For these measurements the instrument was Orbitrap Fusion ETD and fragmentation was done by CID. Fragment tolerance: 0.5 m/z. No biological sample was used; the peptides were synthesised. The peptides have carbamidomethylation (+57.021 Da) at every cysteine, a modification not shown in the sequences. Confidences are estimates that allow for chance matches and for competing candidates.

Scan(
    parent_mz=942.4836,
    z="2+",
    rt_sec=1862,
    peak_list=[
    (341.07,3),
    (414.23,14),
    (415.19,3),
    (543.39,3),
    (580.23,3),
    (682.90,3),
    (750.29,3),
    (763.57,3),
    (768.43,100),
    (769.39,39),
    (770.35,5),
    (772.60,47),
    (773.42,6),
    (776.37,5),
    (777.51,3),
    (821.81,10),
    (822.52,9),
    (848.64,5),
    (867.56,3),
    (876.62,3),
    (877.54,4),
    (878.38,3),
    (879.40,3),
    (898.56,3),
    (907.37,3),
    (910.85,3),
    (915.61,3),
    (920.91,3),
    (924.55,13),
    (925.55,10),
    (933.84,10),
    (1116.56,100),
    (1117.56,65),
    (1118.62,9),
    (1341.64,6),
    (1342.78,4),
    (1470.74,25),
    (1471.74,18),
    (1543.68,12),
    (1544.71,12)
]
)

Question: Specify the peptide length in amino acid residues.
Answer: It contains 18 residues.

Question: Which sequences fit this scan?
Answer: AAVVPQEHQGVPQEPQGL, 99%

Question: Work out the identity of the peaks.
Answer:
768.43 y7
1116.56 b11
1117.56 b11 13C
772.60 y14(2+)
769.39 y7 13C
1470.74 b14
1471.74 b14 13C
414.23 y4
924.55 y9
1544.71 y14 13C
1543.68 y14
821.81 y15(2+)
925.55 y9 13C
1341.64 b13
1342.78 b13 13C
867.56 y8
750.29 y7-18
415.19 y4 13C
341.07 b4
543.39 y5

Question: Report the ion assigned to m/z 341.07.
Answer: The peak at m/z 341.07 is assigned to b4, which represents the first 4 residues (AAVV), charge 1+.

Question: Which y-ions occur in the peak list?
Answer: y4, y5, y7, y8, y9, y14 and y15.